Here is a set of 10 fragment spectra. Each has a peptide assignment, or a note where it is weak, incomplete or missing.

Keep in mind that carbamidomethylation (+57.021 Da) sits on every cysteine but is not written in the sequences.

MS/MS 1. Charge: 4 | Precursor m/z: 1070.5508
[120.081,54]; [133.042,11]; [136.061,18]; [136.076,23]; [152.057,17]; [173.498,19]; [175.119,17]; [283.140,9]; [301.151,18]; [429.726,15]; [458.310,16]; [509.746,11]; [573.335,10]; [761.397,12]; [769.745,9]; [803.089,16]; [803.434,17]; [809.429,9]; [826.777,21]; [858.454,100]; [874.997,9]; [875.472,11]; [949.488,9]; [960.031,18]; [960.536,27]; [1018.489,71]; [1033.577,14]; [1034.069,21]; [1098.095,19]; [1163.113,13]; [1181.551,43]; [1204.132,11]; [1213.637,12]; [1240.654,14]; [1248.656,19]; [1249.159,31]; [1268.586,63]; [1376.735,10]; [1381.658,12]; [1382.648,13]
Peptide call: no confident match

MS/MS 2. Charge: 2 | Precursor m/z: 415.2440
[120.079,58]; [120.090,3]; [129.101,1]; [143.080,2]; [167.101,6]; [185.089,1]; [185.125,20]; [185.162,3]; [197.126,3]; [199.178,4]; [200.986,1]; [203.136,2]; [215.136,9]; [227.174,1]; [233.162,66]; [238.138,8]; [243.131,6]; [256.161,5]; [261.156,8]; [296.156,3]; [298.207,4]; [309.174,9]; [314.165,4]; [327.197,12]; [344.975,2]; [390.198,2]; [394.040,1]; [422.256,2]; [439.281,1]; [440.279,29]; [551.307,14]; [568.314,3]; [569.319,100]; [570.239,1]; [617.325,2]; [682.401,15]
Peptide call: FIEIAAR[+10.0083]
Reliability: very high, 99%
Fragment annotation: y1 (185.13); y2 (256.16); y3 (327.20); y4 (440.28); y5 (569.32); y6 (682.40); b2 (261.16); b3 (390.20); y5-H2O (551.31); a2 (233.16); int. AA (143.08); int. IE-CO (215.14); int. IE (243.13); int. EIA-H2O (296.16); int. EIA (314.17); Imm-F (120.08)

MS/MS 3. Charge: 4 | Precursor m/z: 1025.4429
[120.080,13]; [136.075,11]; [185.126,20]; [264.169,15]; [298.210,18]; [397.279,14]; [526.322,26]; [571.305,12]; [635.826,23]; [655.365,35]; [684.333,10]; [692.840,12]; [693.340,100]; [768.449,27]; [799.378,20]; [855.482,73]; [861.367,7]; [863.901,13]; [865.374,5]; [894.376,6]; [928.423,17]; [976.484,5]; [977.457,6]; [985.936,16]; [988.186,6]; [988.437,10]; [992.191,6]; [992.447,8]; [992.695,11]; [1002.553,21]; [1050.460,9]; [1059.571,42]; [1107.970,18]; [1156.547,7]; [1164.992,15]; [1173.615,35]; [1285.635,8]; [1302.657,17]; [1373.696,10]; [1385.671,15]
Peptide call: R[+10.0083]PWR[+10.0083]PEEAVEDPDEEDEDNTS[+79.9663]EAENGFSLEEVLR[+10.0083]
Reliability: moderate, 75%
Other possibilities: R[+10.0083]PWR[+10.0083]PEEAVEDPDEEDEDNT[+79.9663]SEAENGFSLEEVLR[+10.0083] - very low, 25%
Too few site-determining ions to place the modification firmly.
Fragment annotation for the first candidate: y1 (185.13); y2 (298.21); y3 (397.28); y4 (526.32); y5 (655.37); y6 (768.45); y7 (855.48); y8 (1002.55); y9 (1059.57); y10 (1173.62); y11 (1302.66); y12 (1373.70); b2 (264.17); b9(2+) (571.31); b10(2+) (635.83); b11 (1385.67); b11(2+) (693.34); b13(2+) (799.38); b14(2+) (863.90); b15(2+) (928.42); b16(2+) (985.94); b17(2+) (1050.46); b18(2+) (1107.97); b19(2+) (1164.99); y11-NH3 (1285.64); b11-H2O(2+) (684.33); Imm-F (120.08)

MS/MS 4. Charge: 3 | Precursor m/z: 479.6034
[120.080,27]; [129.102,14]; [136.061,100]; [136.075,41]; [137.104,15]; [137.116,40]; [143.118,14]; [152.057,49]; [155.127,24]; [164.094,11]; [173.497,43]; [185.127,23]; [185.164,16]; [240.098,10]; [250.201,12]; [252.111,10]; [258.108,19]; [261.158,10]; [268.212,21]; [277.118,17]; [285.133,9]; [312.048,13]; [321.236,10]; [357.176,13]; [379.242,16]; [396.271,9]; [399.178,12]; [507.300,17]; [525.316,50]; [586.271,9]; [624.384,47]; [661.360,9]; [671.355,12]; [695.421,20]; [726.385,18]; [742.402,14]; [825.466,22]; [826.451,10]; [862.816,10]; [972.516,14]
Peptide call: LK[+8.0142]EYEAAVEQLK[+8.0142]
Reliability: very high, 99%
Fragment annotation: y1 (155.13); y2 (268.21); y3 (396.27); y4 (525.32); y5 (624.38); y6 (695.42); b2 (250.20); b3 (379.24); b5 (671.36); b6 (742.40); y1-H2O (137.12); y4-H2O (507.30); int. VEQ (357.18); Imm-Y (136.08)

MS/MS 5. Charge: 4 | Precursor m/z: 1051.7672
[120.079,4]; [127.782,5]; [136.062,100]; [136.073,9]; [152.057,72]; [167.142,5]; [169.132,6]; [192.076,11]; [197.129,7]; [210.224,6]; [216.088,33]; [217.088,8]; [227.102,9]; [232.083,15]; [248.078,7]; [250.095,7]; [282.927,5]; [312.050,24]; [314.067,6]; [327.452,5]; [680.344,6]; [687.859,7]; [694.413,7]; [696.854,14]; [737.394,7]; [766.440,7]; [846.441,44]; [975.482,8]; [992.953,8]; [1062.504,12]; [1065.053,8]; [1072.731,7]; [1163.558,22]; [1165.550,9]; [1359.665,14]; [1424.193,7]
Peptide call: unidentified

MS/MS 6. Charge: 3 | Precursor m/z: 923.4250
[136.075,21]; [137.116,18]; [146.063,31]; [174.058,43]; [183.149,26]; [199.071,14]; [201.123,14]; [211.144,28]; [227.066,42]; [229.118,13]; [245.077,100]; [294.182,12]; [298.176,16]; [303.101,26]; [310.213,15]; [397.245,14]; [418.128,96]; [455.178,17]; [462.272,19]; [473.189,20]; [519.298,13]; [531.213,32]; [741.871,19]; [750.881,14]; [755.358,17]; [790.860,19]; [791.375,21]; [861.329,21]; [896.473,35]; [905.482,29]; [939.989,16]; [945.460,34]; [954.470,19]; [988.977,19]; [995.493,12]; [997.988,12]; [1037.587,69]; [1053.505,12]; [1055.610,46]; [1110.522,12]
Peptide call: not identified

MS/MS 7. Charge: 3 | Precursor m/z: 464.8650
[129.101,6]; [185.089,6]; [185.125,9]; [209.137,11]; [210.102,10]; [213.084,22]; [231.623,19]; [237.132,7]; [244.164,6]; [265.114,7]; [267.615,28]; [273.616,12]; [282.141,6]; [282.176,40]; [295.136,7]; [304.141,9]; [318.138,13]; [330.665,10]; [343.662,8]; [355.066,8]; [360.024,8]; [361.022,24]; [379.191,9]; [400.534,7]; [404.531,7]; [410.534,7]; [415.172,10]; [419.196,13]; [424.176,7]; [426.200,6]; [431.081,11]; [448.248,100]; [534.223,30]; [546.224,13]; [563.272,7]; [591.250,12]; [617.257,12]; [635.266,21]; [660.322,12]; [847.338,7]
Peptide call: DR[+10.0083]HDTPDPS[+79.9663]PR[+10.0083]
Reliability: very high, 99%
Fragment annotation: y1 (185.13); y2 (282.18); y4 (546.22); y4(2+) (273.62); b2 (282.14); b3 (419.20); b3(2+) (210.10); b4 (534.22); b4(2+) (267.62); b5 (635.27); b5(2+) (318.14); b7 (847.34); b7(2+) (424.18); y4-H3PO4 (448.25); y5-H3PO4 (563.27); y6-H3PO4 (660.32); y6-H3PO4(2+) (330.67); b2-NH3 (265.11); b5-H2O (617.26); b7-H2O(2+) (415.17); int. PD-CO (185.09); int. PD (213.08)

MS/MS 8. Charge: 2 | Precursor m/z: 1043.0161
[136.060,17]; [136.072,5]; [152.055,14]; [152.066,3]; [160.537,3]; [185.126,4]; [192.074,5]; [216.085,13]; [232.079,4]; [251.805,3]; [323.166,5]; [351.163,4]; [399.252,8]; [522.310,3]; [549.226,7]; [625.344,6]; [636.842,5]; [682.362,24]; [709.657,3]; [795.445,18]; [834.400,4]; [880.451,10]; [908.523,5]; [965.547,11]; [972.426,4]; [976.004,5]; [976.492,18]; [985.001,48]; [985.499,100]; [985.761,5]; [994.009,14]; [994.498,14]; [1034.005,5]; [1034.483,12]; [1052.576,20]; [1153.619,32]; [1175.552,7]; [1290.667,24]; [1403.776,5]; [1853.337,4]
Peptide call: QVS[+79.9663]ASELHTSGILGPETLR[+10.0083]
Reliability: low, 55%
Other possibilities: QVSAS[+79.9663]ELHTSGILGPETLR[+10.0083] - low, 45%
Too few site-determining ions to place the modification firmly.
Fragment annotation for the first candidate: y1 (185.13); y3 (399.25); y5 (625.34); y6 (682.36); y7 (795.45); y8 (908.52); y9 (965.55); y10 (1052.58); y11 (1153.62); y12 (1290.67); y13 (1403.78); y12-H2O(2+) (636.84); y17-H3PO4(2+) (880.45); b8-H3PO4 (834.40); prec-H3PO4(2+) (994.01); prec-H2O(2+) (1034.01); prec-NH3(2+) (1034.48); prec-H3PO4(2+) iso1 (994.50)

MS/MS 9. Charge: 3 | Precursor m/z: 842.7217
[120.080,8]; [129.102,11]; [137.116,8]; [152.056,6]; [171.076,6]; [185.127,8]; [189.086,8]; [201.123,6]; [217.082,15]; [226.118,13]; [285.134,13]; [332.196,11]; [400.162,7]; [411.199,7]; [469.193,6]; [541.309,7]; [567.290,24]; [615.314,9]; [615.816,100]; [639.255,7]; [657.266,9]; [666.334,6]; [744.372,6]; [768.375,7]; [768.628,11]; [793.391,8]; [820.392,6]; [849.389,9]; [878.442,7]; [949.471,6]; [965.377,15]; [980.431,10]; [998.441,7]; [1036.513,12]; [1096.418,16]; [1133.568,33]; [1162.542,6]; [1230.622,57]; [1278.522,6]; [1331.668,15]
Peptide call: FHDTSS[+79.9663]PLMVTPPSAEAHWAVR[+10.0083]
Reliability: moderate, 70%
Other possibilities: FHDTS[+79.9663]SPLMVTPPSAEAHWAVR[+10.0083] - very low, 20%; FHDT[+79.9663]SSPLMVTPPSAEAHWAVR[+10.0083] - very low, 5%
Too few site-determining ions to place the modification firmly.
Fragment annotation for the first candidate: y1 (185.13); y4 (541.31); y7 (878.44); y8 (949.47); y9 (1036.51); y10 (1133.57); y10(2+) (567.29); y11 (1230.62); y11(2+) (615.82); y12 (1331.67); y12(2+) (666.33); b2 (285.13); b3 (400.16); b8 (965.38); b9 (1096.42); b6-H3PO4 (657.27); b9-H3PO4 (998.44); b11-H2O (1278.52); int. TS-H2O (171.08); int. TS (189.09); int. VT (201.12); int. DT (217.08); Imm-F (120.08)

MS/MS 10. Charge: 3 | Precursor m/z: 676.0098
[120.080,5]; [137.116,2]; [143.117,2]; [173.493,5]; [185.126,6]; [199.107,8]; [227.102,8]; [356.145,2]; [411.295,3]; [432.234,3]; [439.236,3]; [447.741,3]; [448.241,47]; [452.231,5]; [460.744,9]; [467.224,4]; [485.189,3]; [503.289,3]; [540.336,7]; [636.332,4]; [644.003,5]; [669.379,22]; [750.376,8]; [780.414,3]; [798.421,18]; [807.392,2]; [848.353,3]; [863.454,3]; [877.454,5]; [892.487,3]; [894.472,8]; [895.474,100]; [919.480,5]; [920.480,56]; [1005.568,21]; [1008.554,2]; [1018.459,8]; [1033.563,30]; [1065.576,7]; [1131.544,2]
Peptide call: AS[+79.9663]SR[+10.0083]LENLGIPEEELLR[+10.0083]
Reliability: moderate, 70%
Other possibilities: ASS[+79.9663]R[+10.0083]LENLGIPEEELLR[+10.0083] - very low, 25%
Too few site-determining ions to place the modification firmly.
Fragment annotation for the first candidate: y1 (185.13); y3 (411.30); y4 (540.34); y5 (669.38); y6 (798.42); y7 (895.47); y7(2+) (448.24); y8 (1008.55); y9 (1065.58); b7 (848.35); b9 (1018.46); b10 (1131.54); y6-H2O (780.41); y7-H2O (877.45); y7-H2O(2+) (439.24); b6-H3PO4 (636.33); b7-H3PO4 (750.38); b8-H3PO4 (863.45); b8-H3PO4(2+) (432.23); b9-H3PO4 (920.48); b9-H3PO4(2+) (460.74); b10-H3PO4 (1033.56); int. PE-CO (199.11); int. PE (227.10); int. PEE (356.15); int. PEEE (485.19)

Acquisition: Taxonomy: Homo sapiens. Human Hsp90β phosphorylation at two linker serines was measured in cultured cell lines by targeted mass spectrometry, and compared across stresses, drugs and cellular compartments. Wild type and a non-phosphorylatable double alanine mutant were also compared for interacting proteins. Spectrometer: Orbitrap Fusion.